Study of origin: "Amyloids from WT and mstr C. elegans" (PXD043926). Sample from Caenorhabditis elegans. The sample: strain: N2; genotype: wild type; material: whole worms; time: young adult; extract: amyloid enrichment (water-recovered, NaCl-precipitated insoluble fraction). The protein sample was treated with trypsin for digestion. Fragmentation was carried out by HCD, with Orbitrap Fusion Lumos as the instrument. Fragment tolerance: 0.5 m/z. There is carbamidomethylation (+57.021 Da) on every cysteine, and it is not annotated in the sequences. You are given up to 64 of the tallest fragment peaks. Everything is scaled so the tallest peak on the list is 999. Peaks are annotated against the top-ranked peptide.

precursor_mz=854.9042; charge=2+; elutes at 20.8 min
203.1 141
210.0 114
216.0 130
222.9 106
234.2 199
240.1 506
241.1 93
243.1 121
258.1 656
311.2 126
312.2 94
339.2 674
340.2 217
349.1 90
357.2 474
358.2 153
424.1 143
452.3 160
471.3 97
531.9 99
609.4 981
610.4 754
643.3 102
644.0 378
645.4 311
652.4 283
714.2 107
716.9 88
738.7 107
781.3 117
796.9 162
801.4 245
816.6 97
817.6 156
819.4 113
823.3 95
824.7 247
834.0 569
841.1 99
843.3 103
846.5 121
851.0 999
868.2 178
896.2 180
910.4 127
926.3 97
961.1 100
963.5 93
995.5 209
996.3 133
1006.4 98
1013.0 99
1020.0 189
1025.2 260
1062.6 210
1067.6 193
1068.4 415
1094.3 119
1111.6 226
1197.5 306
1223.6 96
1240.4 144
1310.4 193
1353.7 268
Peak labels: 609.4: y5, 339.2: b3-H2O, 258.1: b2, 240.1: b2-H2O, 357.2: b3, 1197.5: b10, 995.5: y8, 234.2: y2, 452.3: b4-H2O, 358.2: b3 iso1, 996.3: y8 iso1, 714.2: b6, 349.1: y3
Proposed peptides:
- EQVLEDQSK(+43.01)PYDSK (prob. 90%)
Modifications: carbamylation on K9 | Elemental formula: C72H113N19O29 | Precursor error: -0.8 ppm | Explained intensity: 32% | Backbone bonds with an ion: 7 of 13 | Protein's organism: Caenorhabditis elegans | Measured neutral mass: 1707.794 Da